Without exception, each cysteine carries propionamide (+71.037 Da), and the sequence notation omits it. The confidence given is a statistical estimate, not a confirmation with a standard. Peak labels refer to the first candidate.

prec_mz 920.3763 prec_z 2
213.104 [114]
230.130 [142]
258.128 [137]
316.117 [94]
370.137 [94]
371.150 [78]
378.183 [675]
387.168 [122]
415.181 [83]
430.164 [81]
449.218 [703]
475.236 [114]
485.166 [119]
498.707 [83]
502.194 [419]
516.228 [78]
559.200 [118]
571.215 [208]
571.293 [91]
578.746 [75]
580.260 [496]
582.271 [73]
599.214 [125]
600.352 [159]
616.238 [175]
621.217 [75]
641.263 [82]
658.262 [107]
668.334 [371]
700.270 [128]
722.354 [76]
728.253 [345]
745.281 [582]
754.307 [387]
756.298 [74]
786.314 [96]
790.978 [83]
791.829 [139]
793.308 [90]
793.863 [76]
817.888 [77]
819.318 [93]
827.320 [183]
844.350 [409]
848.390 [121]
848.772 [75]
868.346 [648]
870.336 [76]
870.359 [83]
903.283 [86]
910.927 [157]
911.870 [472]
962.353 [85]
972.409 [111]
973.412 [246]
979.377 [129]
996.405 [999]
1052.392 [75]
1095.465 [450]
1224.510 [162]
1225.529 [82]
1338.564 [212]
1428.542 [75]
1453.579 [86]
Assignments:
- y3 +CGK, 378.183
- y4 +A, 449.218
- y5 +M, 580.260
- y6 +C, 754.307
- y7 +N, 868.346
- y8 +Q, 996.405
- y8++, 498.707
- y9 +V, 1095.465
- y10 +E, 1224.510
- y11 +N, 1338.564
- y12 +D, 1453.579
- y13++ +E, 791.829
- b2 +WA, 258.128
- b3 +E, 387.168
- b4 +D, 502.194
- b5 +N, 616.238
- b6 +E, 745.281
- b7 +V, 844.350
- b8 +Q, 972.409
- y8-NH3, 979.377
- b5-NH3, 599.214
- b6-NH3, 728.253
- b7-NH3, 827.320
- a2, 230.130
- parent-NH3++, 911.870
- AED internal, 316.117
- VQNC internal, 516.228
Interpretation: WAEDNEVQNCMACGK
Estimated confidence: secure, 99%
Modified residues: only the fixed ones; Theoretical neutral mass: 1838.7386 Da; Precursor error: -0.3 ppm; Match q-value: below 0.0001; Protein: Early endosome antigen 1 (EEA1, Q15075); Measured neutral mass: 1838.738 Da

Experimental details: Derived from Homo sapiens. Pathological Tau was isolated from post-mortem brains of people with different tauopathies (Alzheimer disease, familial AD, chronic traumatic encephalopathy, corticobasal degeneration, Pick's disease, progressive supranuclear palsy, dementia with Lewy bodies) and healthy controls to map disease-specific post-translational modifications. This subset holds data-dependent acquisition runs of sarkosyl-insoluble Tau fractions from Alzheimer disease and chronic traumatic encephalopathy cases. The sample: material: cerebral cortex; clinical group: Alzheimer disease; extract: sarkosyl-insoluble fraction. The peptides result from digestion with trypsin. MS/MS acquired on timsTOF Pro.